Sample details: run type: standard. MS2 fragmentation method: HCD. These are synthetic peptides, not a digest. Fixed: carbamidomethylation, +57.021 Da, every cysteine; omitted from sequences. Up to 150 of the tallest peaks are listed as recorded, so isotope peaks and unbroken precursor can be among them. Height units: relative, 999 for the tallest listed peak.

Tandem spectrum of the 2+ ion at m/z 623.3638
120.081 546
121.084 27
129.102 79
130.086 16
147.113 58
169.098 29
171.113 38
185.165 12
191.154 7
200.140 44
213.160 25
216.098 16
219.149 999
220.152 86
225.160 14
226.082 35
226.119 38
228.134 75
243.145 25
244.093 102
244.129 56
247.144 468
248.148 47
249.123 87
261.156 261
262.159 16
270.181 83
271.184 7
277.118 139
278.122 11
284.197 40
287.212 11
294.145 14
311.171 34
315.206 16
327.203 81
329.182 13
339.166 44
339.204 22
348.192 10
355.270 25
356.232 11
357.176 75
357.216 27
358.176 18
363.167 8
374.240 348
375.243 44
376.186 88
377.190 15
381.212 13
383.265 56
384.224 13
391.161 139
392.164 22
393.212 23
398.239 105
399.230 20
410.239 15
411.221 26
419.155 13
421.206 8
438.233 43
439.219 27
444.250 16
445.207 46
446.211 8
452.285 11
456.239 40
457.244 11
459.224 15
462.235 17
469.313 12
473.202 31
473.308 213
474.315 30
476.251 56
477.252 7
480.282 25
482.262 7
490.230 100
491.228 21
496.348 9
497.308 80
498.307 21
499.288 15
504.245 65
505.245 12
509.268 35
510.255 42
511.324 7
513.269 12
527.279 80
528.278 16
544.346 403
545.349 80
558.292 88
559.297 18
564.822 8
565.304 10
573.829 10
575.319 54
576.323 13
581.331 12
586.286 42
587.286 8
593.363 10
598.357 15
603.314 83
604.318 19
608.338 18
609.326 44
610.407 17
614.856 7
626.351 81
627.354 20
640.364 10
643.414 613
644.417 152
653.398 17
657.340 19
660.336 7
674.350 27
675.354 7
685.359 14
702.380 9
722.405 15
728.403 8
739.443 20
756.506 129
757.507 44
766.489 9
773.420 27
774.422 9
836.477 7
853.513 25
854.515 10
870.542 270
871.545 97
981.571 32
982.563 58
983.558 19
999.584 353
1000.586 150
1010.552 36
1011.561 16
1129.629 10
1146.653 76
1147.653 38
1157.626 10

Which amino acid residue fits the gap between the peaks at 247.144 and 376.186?
Gap 129.042: glutamate (E), residue mass 129.043.

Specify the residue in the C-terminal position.
K, that is, lysine.

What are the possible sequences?
VFENIVAVLNK [firm, 99%]

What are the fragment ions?
* 120.08 = imm(F)
* 121.08 = imm(F) iso1
* 129.10 = y1-H2O
* 130.09 = y1-NH3
* 147.11 = y1
* 171.11 = int(VA)
* 185.17 = int(IV-CO)
* 200.14 = int(NI-CO)
* 213.16 = int(IV)
* 216.10 = int(EN-CO)
* 219.15 = a2
* 220.15 = a2 iso1
* 226.08 = int(EN-H2O)
* 228.13 = int(NI)
* 243.15 = y2-H2O
* 244.09 = int(EN)
* 244.13 = y2-NH3
* 247.14 = b2
* 248.15 = b2 iso1
* 249.12 = int(FE-CO)
* 261.16 = y2
* 262.16 = y2 iso1
* 270.18 = int(VAV)
* 271.18 = int(VAV) iso1
* 277.12 = int(FE)
* 278.12 = int(FE) iso1
* 284.20 = int(IVA)
* 327.20 = int(NIV)
* 339.17 = int(ENI-H2O)
* 348.19 = a3
* 356.23 = y3-H2O
* 357.18 = int(ENI)
* 357.22 = y3-NH3
* 358.18 = int(ENI) iso1
* 374.24 = y3
* 375.24 = y3 iso1
* 376.19 = b3
* 377.19 = b3 iso1
* 383.27 = int(IVAV)
* 391.16 = int(FEN)
* 392.16 = int(FEN) iso1
* 398.24 = int(NIVA)
* 462.24 = a4
* 473.20 = b4-NH3
* 473.31 = y4
* 474.32 = y4 iso1
* 490.23 = b4
* 504.25 = int(FENI)
* 505.25 = int(FENI) iso1
* 544.35 = y5
* 545.35 = y5 iso1
* 564.82 = y10-H2O(2+)
* 573.83 = y10(2+)
* 575.32 = a5
* 576.32 = a5 iso1
* 586.29 = b5-NH3
* 587.29 = b5-NH3 iso1
* 603.31 = b5
* 604.32 = b5 iso1
* 614.86 = precursor-NH3(2+)
* 643.41 = y6
* 644.42 = y6 iso1
* 685.36 = b6-NH3
* 702.38 = b6
* 773.42 = b7
* 774.42 = b7 iso1
* 853.51 = y8-NH3
* 854.52 = y8-NH3 iso1
* 870.54 = y8
* 871.55 = y8 iso1
* 981.57 = y9-H2O
* 982.56 = y9-NH3
* 983.56 = y9-NH3 iso1
* 999.58 = y9
* 1000.59 = y9 iso1
* 1129.63 = y10-NH3
* 1146.65 = y10
* 1147.65 = y10 iso1

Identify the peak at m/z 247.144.
The signal at m/z 247.144 corresponds to b2, namely the first 2 residues (VF), charge 1+.